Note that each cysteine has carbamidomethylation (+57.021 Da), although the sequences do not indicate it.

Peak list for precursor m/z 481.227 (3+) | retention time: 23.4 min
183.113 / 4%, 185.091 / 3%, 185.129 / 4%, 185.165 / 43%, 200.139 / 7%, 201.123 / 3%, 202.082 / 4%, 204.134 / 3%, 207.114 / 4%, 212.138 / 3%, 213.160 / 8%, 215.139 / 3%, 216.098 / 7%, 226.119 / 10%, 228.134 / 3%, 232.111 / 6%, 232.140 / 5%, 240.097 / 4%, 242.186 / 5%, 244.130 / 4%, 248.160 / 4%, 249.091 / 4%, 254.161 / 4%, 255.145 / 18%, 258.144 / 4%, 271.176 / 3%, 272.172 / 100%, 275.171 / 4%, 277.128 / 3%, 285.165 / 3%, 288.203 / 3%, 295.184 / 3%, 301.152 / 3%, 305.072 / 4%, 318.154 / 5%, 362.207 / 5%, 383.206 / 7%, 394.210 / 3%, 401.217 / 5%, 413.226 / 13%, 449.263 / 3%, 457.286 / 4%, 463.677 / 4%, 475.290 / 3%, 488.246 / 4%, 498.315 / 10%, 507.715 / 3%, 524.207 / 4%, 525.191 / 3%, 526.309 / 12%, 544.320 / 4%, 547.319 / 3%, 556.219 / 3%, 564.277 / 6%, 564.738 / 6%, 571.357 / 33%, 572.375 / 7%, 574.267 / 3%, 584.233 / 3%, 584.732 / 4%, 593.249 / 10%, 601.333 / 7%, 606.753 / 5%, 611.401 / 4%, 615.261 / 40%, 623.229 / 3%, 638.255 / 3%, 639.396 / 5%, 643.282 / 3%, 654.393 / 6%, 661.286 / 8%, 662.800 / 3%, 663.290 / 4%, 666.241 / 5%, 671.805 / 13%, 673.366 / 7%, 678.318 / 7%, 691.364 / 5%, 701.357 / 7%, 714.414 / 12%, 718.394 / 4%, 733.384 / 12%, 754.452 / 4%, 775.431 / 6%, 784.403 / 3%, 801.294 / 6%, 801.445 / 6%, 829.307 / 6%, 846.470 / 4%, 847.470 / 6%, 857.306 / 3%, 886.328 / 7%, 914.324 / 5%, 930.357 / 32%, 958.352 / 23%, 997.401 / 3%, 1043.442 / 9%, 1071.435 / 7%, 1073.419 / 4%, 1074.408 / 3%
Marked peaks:
272.172	y2 +PR
401.217	y3 +E
564.277	y4 +Y
678.318	y5 +N
507.715	y8^2 +ANE[Cation:Na]
564.738	y9^2 +N
615.261	y10^2 +T
671.805	y11^2 +I
213.160	b2 +VI
254.161	y2-H2O
255.145	y2-NH3
383.206	y3-H2O
997.401	y8-NH3
556.219	y9-NH3^2
606.753	y10-NH3^2
662.800	y11-H2O^2
663.290	y11-NH3^2
185.165	a2
Interpretation: VITNANENYEPR plus a sodium ion in place of a proton (+21.982 Da), site not determined (confidence 90%)

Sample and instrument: Digestion enzyme: trypsin. The measurements used Q Exactive as the mass spectrometer and HCD for fragmentation.